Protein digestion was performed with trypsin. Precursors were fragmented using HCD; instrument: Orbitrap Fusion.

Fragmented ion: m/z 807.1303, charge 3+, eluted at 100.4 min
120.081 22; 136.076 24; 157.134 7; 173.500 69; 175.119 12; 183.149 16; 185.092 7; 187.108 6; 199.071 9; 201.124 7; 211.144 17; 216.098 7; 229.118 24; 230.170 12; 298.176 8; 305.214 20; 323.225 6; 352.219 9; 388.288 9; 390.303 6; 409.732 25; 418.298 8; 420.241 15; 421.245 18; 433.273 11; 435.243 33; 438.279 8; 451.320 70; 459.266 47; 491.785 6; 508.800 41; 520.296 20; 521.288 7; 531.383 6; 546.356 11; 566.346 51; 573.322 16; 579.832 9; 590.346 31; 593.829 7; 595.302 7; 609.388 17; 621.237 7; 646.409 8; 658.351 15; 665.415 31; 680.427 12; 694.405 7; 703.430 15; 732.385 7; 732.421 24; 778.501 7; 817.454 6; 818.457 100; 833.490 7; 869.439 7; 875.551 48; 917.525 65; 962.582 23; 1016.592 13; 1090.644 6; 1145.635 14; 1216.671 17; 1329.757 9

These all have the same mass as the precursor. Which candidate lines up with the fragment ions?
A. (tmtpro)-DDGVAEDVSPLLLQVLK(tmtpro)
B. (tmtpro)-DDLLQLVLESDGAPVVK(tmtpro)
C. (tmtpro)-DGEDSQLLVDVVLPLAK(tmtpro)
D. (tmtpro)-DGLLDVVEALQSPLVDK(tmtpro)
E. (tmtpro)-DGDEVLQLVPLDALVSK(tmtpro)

Best fit: D
Matched b and y fragment ions: 2 for A, 2 for B, 2 for C, 17 for D and 2 for E.

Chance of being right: 90%
Peak assignments: 818.457 is b5+, 451.320 is y1+, 917.525 is b6+, 566.346 is y2+, 875.551 is y5+, 665.415 is y3+, 590.346 is b3+, 229.118 is int LD, 962.582 is y6+, 305.214 is whole tag, 1216.671 is b9+, 211.144 is int PL, 183.149 is int PL-CO, 703.430 is b4+, 420.241 is b1+, 1145.635 is b8+, 1016.592 is b7+, 1329.757 is b10+, 298.176 is int SPL, 438.279 is y5++, 778.501 is y4+, 216.098 is int QS, 185.092 is int SP, 201.124 is int LD-CO, 1090.644 is y7+